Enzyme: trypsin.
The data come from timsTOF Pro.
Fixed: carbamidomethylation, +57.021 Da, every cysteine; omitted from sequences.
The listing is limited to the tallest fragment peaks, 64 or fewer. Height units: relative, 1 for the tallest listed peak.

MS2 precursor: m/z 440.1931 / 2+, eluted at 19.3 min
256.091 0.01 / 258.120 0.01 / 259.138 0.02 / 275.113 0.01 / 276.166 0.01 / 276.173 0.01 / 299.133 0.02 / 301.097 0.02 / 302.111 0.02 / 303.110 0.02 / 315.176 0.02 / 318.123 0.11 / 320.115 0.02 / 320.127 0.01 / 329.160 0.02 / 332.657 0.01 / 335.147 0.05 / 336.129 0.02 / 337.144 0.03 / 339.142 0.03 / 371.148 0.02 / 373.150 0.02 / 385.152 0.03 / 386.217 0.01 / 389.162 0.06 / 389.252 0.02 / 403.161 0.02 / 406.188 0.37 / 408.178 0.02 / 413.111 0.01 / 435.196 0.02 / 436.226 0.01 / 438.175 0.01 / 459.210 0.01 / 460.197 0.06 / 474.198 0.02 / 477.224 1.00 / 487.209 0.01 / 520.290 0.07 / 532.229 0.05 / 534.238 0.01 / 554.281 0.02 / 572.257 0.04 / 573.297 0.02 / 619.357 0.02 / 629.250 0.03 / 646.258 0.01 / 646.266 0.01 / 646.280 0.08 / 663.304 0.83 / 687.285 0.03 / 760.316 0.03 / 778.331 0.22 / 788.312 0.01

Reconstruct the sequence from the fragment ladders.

Precursor: m/z 440.1931; charge: 2+; neutral mass: 878.372 Da.

Stepping through the y ions from the C-terminus, beginning from water plus a proton (19.018):
y2 335.147: +316.129 = a gap that fits C(+57.02) + R (order open)
y3 406.188: +71.041 = A
y4 477.224: +71.036 = A
y5 663.304: +186.080 = W
y6 778.331: +115.027 = D
From the last y ion to the intact peptide (MH+): 101.05 = T

b series, N-terminal residue first, counted from a proton (1.007):
b? 403.161: +402.154 = a gap, left open
b? 474.198: +71.037 = A
The last b ion falls 387.17 short of MH+ minus water, which corresponds to a gap, left open

Partial sequence: TDWAA[316.129].

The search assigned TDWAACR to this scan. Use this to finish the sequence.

- C(cam)R: calculated 316.132, observed 316.129
Calculated mass 878.370 Da; observed 878.372 Da.

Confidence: 99%
Explained peaks: y2 at 335.147 | y3 at 406.188 | y4 at 477.224 | y5 at 663.304 | y6 at 778.331 | b3 at 403.161 | b4 at 474.198 | y2-NH3 at 318.123 | y3-NH3 at 389.162 | y4-H2O at 459.210 | y4-NH3 at 460.197 | y5-NH3 at 646.280 | y6-H2O at 760.316 | b3-H2O at 385.152 | DW internal at 302.111 | AAC internal at 303.110 | WAA internal at 329.160 | DWA internal at 373.150